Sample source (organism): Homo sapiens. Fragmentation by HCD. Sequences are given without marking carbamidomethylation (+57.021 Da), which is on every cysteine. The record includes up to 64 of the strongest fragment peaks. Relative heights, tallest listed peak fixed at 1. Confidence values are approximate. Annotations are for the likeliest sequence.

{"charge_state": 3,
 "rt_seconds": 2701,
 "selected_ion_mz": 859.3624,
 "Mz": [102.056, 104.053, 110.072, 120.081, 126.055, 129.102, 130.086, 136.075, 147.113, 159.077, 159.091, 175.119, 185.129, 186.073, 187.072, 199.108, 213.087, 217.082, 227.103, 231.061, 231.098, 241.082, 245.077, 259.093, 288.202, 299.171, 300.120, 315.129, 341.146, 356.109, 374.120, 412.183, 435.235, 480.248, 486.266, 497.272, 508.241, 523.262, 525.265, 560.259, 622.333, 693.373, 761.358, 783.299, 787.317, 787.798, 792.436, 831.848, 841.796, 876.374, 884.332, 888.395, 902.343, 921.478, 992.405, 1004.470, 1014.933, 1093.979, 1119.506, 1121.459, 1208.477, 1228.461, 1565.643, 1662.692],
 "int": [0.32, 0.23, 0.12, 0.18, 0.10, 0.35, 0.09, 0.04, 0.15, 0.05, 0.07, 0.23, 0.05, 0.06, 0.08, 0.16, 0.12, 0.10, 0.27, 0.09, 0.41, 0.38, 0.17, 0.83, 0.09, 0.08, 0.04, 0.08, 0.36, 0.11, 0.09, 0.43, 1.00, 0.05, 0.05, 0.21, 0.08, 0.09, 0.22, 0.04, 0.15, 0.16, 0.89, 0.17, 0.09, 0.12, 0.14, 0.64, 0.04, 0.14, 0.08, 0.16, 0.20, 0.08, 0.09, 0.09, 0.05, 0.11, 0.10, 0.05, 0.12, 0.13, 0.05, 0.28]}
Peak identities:
175.12	y1
435.24	y3
761.36	y6
1119.51	y9
560.26	y9^2
1565.64	y13
1662.69	y14
831.85	y14^2
888.40	y15^2
1093.98	y19^2
259.09	b2
241.08	b2-H2O
783.30	b7-H2O
102.06	a1
231.10	a2
185.13	internal AL
199.11	internal PE-CO
213.09	internal DP
217.08	internal DE-CO
227.10	internal PE
231.06	internal DD
245.08	internal DE
299.17	internal NAL
300.12	internal PSD
315.13	internal ENA
341.15	internal PEN
412.18	internal PENA
525.27	internal PENAL
104.05	imm(M)
136.08	imm(Y)
Proposed peptide: EEMPENALPSDEDDKDPNDPYR
Certainty: secure
Mods: none
Share of listed intensity explained: 68%
Protein match: AP-3 complex subunit delta-1 (AP3D1, O14617)
Protein positions: 779-800
Residues the ladder does not order: P4-A7, S10-D13, D14-D16, P17-D19, P20-Y21